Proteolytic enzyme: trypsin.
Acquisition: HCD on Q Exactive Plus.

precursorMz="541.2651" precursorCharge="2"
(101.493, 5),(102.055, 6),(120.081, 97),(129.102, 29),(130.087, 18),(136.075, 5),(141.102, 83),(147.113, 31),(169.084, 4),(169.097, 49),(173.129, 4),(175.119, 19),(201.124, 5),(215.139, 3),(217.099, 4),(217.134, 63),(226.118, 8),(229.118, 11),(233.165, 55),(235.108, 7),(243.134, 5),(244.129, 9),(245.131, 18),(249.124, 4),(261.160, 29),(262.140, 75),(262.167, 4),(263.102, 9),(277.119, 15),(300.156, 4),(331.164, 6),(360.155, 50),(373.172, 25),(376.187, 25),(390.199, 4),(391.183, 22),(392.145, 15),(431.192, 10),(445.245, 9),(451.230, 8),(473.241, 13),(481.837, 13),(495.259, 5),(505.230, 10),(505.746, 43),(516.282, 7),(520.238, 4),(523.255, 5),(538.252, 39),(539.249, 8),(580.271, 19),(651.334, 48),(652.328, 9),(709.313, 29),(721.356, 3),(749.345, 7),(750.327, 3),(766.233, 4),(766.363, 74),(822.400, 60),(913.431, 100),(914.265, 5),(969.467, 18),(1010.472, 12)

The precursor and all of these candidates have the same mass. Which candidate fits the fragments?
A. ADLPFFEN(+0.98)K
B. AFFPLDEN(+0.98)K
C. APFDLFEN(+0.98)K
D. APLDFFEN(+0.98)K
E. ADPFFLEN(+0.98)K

Chosen: C (APFDLFEN(+0.98)K). b and y ions matched to peaks: 7 for A, 5 for B, 10 for C, 8 for D and 7 for E.

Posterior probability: 0.99
Fragment matches:
102.055,Imm-E
120.081,Imm-F
129.102,y1-18
130.087,y1-17
141.102,a2
147.113,y1
169.097,b2
201.124,internal DL-28
217.134,internal PF-28
229.118,internal DL
233.165,internal LF-28
235.108,internal FD-28
244.129,y2-18
245.131,internal PF
249.124,internal FE-28
261.160,internal LF
262.140,y2
263.102,internal FD
277.119,internal FE
360.155,internal PFD
373.172,y3-18
376.187,internal FDL
390.199,internal LFE
391.183,y3
392.145,internal FEN(+0.98)
431.192,b4
473.241,internal PFDL
505.230,internal DLFE
505.746,y8^2
520.238,y4-18
523.255,internal FDLF
538.252,y4
651.334,y5
766.363,y6
913.431,y7